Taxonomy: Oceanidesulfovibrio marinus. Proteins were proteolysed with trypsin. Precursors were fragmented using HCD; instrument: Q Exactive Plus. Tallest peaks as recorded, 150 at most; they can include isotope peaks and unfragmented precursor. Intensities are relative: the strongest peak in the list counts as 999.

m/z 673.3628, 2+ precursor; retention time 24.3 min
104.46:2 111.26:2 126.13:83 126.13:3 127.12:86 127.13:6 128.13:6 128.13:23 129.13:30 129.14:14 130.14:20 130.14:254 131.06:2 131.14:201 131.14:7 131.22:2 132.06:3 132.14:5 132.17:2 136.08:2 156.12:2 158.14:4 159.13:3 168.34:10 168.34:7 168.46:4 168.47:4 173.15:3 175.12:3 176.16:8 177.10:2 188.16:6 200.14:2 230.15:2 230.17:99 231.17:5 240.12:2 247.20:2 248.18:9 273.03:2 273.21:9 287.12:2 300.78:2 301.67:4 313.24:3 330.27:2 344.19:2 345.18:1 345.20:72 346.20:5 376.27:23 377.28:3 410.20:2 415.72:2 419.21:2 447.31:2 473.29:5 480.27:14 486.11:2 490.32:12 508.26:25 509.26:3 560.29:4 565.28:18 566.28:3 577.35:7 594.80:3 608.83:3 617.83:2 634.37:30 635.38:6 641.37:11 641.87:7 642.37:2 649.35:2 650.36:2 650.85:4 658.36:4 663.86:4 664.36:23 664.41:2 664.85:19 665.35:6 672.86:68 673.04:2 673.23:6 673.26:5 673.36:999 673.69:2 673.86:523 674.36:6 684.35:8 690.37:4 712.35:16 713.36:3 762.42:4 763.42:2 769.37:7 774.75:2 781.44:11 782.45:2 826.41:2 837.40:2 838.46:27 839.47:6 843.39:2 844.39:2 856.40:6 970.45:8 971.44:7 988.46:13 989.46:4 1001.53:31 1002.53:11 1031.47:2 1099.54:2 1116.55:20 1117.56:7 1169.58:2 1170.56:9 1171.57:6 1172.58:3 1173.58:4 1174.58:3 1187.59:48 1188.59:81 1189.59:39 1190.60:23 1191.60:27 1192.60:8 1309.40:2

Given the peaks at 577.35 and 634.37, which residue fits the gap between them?
Measured gap 57.02 versus residue mass 57.02: a match to glycine (G).

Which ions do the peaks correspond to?
376.27 is y1 +K[TMT6plex]; 490.32 is y2 +N; 577.35 is y3 +S; 634.37 is y4 +G; 781.44 is y5 +F; 838.46 is y6 +G; 1001.53 is y7 +Y; 345.20 is b1 +[TMT6plex]-D; 508.26 is b2 +Y; 565.28 is b3 +G; 712.35 is b4 +F; 769.37 is b5 +G; 856.40 is b6 +S; 970.45 is b7 +N; 473.29 is y2-NH3; 480.27 is a2; 684.35 is a4; 664.36 is precursor-H2O++; 673.36 is precursor++; 136.08 is Imm-Y; 230.17 is cleaved tag; 126.13 is reporter; 126.13 is reporter; 127.12 is reporter; 127.13 is reporter; 128.13 is reporter; 128.13 is reporter; 129.13 is reporter; 129.14 is reporter; 130.14 is reporter; 130.14 is reporter; 131.14 is reporter; 131.14 is reporter; 231.17 is cleaved tag 13C; 346.20 is b1 13C; 377.28 is y1 13C; 509.26 is b2 13C; 566.28 is b3 13C; 635.38 is y4 13C; 664.85 is precursor-H2O++ 13C; 673.86 is precursor++ 13C; 674.36 is precursor++ 13C2; 713.36 is b4 13C; 782.45 is y5 13C; 839.47 is y6 13C; 971.44 is b7 13C; 1002.53 is y7 13C

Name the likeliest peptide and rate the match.
[TMT6plex]-DYGFGSNK[TMT6plex] [almost certain, 99%]

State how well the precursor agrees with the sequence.
The expected m/z is 673.3613, making the error +2.3 ppm.

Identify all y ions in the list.
y1, y2, y3, y4, y5, y6 and y7.

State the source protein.
Carbon monoxide dehydrogenase (cooS, A0ABX6NDV2), residues 157 to 164.